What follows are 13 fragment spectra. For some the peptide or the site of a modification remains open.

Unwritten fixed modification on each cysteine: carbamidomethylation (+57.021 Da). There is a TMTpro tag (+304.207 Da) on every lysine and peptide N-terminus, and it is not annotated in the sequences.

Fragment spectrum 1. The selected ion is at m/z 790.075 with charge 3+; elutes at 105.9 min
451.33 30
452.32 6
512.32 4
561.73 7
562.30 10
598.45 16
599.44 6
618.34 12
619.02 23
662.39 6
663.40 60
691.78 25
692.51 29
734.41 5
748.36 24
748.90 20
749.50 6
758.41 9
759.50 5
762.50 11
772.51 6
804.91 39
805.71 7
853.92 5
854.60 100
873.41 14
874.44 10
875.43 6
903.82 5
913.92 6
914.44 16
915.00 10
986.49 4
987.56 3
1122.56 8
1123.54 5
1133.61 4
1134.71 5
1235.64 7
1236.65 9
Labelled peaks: 451.33 -> y1, 452.32 -> y1 13C, 512.32 -> b7²⁺, 561.73 -> b8²⁺, 598.45 -> y2, 599.44 -> y2 13C, 618.34 -> b9²⁺, 691.78 -> b10²⁺, 748.36 -> b11²⁺, 758.41 -> y3, 759.50 -> y3 13C, 873.41 -> y4, 874.44 -> y4 13C, 986.49 -> y5, 1122.56 -> b8, 1123.54 -> b8 13C, 1133.61 -> y6, 1235.64 -> b9
Possible sequences:
  GGCDSELVIFLDCFK (probable, 90%)
Mods: only the fixed ones
Calculated mass: 2367.2100 Da

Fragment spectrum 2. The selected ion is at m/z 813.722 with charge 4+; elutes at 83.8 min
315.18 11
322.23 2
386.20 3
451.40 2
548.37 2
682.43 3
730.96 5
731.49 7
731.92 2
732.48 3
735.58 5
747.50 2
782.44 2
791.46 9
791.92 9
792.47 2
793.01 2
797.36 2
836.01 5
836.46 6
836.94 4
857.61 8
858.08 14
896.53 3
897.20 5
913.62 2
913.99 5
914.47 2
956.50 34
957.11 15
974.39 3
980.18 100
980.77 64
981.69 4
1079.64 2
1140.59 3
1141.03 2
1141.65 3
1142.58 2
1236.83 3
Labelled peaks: 315.18 -> y3, 386.20 -> y4, 682.43 -> y7, 730.96 -> b8²⁺, 747.50 -> b4, 782.44 -> y13-H2O²⁺, 791.92 -> y13²⁺, 797.36 -> y8, 896.53 -> y15²⁺, 956.50 -> b19³⁺, 980.18 -> b20³⁺
Possible sequences:
  AQGWAPLKPLPPSAKDPAQAPQA (probable, 90%)
Mods: only the fixed ones
Calculated mass: 3250.8648 Da

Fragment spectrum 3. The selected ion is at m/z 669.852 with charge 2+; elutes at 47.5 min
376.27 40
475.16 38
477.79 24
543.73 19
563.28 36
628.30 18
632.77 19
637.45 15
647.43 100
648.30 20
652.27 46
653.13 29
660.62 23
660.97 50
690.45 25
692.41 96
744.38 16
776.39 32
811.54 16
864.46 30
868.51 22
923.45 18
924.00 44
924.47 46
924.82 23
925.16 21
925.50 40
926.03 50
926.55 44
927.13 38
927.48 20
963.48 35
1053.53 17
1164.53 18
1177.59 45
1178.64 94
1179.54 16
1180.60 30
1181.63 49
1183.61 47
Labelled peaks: 376.27 -> b1, 563.28 -> y5, 647.43 -> b4, 648.30 -> b4 13C, 660.97 -> parent-H2O²⁺, 692.41 -> y6, 776.39 -> b5, 864.46 -> y8, 963.48 -> y9, 1164.53 -> b9
Possible sequences:
  AVGDEMGTVR (confident, 99%)
Mods: only the fixed ones
Calculated mass: 1337.6934 Da

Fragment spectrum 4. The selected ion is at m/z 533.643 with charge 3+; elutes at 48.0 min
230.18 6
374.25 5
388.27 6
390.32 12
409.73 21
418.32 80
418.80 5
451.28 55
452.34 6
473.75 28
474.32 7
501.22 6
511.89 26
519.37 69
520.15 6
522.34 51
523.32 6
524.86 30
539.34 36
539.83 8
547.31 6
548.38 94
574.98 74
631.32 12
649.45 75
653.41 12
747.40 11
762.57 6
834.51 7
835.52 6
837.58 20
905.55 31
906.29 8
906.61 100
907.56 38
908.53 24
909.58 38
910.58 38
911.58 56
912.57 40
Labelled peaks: 374.25 -> b5²⁺, 409.73 -> b6²⁺, 451.28 -> y1, 452.34 -> y1 13C, 473.75 -> b7²⁺, 522.34 -> y2, 523.32 -> y2 13C, 539.34 -> b8²⁺, 574.98 -> b9²⁺, 653.41 -> y3, 747.40 -> b5
Possible sequences:
  ASGVQAQMAK (probable, 90%)
Mods: only the fixed ones
Calculated mass: 1597.9107 Da

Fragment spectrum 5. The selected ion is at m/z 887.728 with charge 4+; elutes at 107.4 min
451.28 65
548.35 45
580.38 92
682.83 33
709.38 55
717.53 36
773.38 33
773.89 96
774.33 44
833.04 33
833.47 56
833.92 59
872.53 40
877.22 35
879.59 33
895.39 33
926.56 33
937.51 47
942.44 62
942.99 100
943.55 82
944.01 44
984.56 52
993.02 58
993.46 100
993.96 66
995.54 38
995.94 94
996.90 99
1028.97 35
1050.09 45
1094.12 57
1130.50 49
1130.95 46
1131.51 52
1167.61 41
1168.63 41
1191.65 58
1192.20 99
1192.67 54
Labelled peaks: 451.28 -> y1, 580.38 -> y2, 709.38 -> y3 or b4, 833.04 -> b14²⁺, 942.99 -> y14²⁺, 993.46 -> y15²⁺, 1167.61 -> b9
Possible sequences:
  FGLSSGLSNPVSLTPFQFGVSNLGQEEK (probable, 90%)
Mods: only the fixed ones
Calculated mass: 3546.8855 Da

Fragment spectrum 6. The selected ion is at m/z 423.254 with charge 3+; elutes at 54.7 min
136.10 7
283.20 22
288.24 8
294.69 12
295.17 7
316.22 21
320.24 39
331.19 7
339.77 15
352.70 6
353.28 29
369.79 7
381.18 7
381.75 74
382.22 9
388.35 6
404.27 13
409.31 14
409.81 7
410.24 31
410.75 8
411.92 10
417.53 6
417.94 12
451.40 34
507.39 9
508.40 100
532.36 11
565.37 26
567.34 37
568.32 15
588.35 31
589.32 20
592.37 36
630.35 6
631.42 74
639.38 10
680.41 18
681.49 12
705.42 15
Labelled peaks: 136.10 -> immonium Y, 288.24 -> y2, 294.69 -> y4²⁺, 404.27 -> b1, 417.53 -> parent-H2O³⁺, 567.34 -> b2, 568.32 -> b2 13C, 588.35 -> y4, 680.41 -> b3
Possible sequences:
  VYIYHLR (likely, 80%)
  none of these (unlikely, 20%)

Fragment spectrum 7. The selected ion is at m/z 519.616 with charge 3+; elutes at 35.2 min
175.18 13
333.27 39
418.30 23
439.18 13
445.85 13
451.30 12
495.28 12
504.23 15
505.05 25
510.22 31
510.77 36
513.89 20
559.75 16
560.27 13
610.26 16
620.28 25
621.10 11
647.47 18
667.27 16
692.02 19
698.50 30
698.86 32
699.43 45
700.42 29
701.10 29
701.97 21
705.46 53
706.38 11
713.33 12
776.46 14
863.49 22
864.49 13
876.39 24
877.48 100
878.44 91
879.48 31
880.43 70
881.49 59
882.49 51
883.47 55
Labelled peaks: 175.18 -> y1, 439.18 -> y3, 445.85 -> b5²⁺, 495.28 -> b6²⁺, 513.89 -> parent-H2O³⁺, 559.75 -> b7²⁺, 610.26 -> b8²⁺, 667.27 -> y5, 692.02 -> b9²⁺
Possible sequences:
  RTAQEVETYR (probable, 90%)
Mods: only the fixed ones
Calculated mass: 1555.8279 Da

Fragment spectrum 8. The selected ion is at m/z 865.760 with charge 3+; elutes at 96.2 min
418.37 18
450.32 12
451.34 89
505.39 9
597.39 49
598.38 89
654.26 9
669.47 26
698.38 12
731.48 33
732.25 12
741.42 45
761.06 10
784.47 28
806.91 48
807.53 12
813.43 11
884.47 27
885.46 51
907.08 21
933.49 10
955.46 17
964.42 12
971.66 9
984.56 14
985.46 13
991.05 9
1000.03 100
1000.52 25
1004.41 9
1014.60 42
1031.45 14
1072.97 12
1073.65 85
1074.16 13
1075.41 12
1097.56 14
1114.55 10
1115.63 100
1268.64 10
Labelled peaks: 597.39 -> b8²⁺, 761.06 -> b11²⁺, 1072.97 -> y19²⁺, 1075.41 -> y9
Possible sequences:
  FLLDGDEVIITGYCQGDGYR (possible, 60%)
  none of these (possible, 40%)

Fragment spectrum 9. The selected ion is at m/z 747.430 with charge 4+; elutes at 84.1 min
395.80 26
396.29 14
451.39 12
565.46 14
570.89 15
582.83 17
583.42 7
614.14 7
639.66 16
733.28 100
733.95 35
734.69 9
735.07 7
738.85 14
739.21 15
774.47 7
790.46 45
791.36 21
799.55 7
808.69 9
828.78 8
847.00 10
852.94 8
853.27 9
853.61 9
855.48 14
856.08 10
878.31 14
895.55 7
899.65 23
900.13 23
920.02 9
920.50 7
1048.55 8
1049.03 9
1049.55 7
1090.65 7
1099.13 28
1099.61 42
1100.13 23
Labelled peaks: 395.80 -> y4²⁺, 451.39 -> y1, 565.46 -> y2, 570.89 -> y9³⁺, 639.66 -> b8²⁺ or y8²⁺, 738.85 -> y13³⁺, 774.47 -> b4, 790.46 -> y4, 791.36 -> y4 13C, 855.48 -> y9²⁺ or b9²⁺, 920.02 -> b10²⁺, 1049.03 -> b12²⁺, 1099.61 -> b13²⁺
Possible sequences:
  DQLIYNLLKEEQTPQNK (confident, 99%)
Mods: only the fixed ones
Calculated mass: 2985.6957 Da

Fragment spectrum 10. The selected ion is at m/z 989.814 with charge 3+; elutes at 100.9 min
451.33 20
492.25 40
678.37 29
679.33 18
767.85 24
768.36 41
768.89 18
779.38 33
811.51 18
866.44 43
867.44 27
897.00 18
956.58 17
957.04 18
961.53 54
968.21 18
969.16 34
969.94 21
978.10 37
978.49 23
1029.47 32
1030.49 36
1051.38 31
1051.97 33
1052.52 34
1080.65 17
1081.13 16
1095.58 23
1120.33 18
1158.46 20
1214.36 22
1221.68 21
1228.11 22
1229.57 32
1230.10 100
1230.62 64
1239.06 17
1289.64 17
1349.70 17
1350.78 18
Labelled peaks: 492.25 -> y4, 678.37 -> y5, 768.36 -> b11²⁺, 779.38 -> y6, 811.51 -> b12²⁺, 866.44 -> y7, 867.44 -> y7 13C, 1029.47 -> y8, 1051.97 -> b16²⁺, 1158.46 -> y9, 1229.57 -> b19-H2O²⁺, 1239.06 -> b19²⁺
Possible sequences:
  ALSPAFELSQWSSTEYSTWTESR (probable, 90%)
Mods: only the fixed ones
Calculated mass: 2966.4259 Da

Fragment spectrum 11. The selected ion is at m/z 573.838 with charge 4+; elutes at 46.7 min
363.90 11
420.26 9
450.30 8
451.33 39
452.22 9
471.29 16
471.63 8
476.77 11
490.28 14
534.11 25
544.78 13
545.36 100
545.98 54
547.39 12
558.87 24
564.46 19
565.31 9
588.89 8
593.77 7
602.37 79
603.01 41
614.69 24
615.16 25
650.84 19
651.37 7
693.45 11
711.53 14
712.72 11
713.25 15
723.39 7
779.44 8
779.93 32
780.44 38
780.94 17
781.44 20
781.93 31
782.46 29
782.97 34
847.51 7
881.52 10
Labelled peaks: 451.33 -> y1, 452.22 -> y1 13C, 471.63 -> b7³⁺, 545.36 -> b4²⁺, 547.39 -> y2-NH3, 564.46 -> y2, 565.31 -> y2 13C, 588.89 -> y10³⁺, 602.37 -> y8²⁺, 693.45 -> y3, 881.52 -> y5
Possible sequences:
  SHQKPPQGMEIK (confident, 99%)
Mods: only the fixed ones
Calculated mass: 2291.3242 Da

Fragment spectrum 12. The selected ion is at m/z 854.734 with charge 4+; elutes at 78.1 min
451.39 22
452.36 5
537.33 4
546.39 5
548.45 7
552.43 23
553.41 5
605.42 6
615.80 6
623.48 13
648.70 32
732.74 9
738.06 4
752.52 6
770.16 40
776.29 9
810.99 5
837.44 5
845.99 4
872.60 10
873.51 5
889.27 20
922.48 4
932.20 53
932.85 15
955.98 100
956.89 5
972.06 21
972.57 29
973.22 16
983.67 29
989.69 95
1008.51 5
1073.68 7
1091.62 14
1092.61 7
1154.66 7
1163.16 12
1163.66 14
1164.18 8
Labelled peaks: 451.39 -> y1, 452.36 -> y1 13C, 546.39 -> y7²⁺, 552.43 -> y2, 553.41 -> y2 13C, 605.42 -> y3-H2O, 623.48 -> y3, 648.70 -> b12³⁺, 752.52 -> y4, 889.27 -> b19³⁺, 932.20 -> b20³⁺, 955.98 -> b21³⁺, 972.06 -> b12²⁺, 989.69 -> b22³⁺, 1073.68 -> y7-H2O, 1091.62 -> y7, 1092.61 -> y7 13C, 1163.66 -> b16²⁺
Possible sequences:
  AHEEQLKEAQAVPATLPELEATK (probable, 90%)
Mods: only the fixed ones
Calculated mass: 3414.9180 Da

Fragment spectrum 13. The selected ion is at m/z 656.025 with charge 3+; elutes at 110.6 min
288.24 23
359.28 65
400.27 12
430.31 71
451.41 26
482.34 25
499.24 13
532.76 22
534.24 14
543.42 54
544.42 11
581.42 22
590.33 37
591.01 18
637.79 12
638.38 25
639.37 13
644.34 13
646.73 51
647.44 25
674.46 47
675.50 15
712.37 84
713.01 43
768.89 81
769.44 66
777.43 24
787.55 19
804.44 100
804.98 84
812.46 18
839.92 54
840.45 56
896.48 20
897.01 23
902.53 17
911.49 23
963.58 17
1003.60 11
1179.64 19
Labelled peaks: 288.24 -> y2, 359.28 -> y3, 430.31 -> y4, 482.34 -> b6²⁺, 532.76 -> b7²⁺, 543.42 -> y5, 544.42 -> y5 13C, 581.42 -> b8-H2O²⁺, 590.33 -> b8²⁺, 637.79 -> b9-H2O²⁺, 646.73 -> b9²⁺, 674.46 -> y6, 675.50 -> y6 13C, 712.37 -> b10²⁺, 768.89 -> b11²⁺, 777.43 -> b4, 787.55 -> y7, 804.44 -> b12²⁺, 839.92 -> b13²⁺, 896.48 -> b14²⁺, 902.53 -> y8, 963.58 -> b6, 1003.60 -> y9, 1179.64 -> b8
Possible sequences:
  LLDMGETDLMLAALR (confident, 99%)
Mods: only the fixed ones
Calculated mass: 1965.0600 Da

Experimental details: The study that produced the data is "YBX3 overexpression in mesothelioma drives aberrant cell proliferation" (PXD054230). The sample was sourced from Homo sapiens. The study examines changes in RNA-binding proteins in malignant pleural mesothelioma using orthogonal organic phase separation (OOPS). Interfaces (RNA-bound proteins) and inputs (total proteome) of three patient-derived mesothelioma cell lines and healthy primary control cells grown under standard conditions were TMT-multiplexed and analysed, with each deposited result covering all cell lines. Sample conditions: material: cultured cells; mixed conditions: mesothelioma patient-derived cell lines 7T, 8T, 13T and healthy primary control cells. Proteolysis: trypsin. The mass spectrometer used was Orbitrap Fusion Lumos, with CID as the fragmentation method. Fragment tolerance: 0.5 m/z.